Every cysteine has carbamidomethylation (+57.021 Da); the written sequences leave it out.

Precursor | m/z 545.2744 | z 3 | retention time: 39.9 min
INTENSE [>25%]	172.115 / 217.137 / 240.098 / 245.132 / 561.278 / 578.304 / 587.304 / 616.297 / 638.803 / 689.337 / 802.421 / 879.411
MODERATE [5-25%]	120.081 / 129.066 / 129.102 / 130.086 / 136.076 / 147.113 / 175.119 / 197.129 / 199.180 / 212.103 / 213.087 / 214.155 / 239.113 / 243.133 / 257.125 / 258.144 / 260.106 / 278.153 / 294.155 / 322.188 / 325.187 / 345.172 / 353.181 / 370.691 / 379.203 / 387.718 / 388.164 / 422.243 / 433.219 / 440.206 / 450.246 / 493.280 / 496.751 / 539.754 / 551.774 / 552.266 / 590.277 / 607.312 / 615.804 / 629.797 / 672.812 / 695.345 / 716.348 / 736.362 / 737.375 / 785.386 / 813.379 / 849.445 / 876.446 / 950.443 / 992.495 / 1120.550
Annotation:
- 120.081: F immonium
- 129.102: y1-H2O
- 130.086: y1-NH3
- 147.113: y1
- 217.137: a2
- 245.132: b2
- 278.153: y2
- 539.754: y10 2+
- 590.277: y11 2+
- 629.797: y12-H2O 2+
- 638.803: y12 2+
- 695.345: y13 2+
- 813.379: y7
- 950.443: y8
Matches:
* MILPTGAHSFTEAMK (very high)
Modified residues: none | Calculated monoisotopic mass: 1632.8004 Da | Precursor error: +0.6 ppm | Neutral mass: 1632.801 Da | Peptide ends: one end was not made by the enzyme | Stretches of unproven order: M1-I2, G6-A7, S9-A13

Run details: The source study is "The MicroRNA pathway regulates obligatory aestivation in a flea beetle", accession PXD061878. Sample origin: Psylliodes chrysocephalus. Conditions of this sample: material: whole body, adult females (pool of 4). The enzyme used for digestion was trypsin. Measured on Q Exactive (HCD).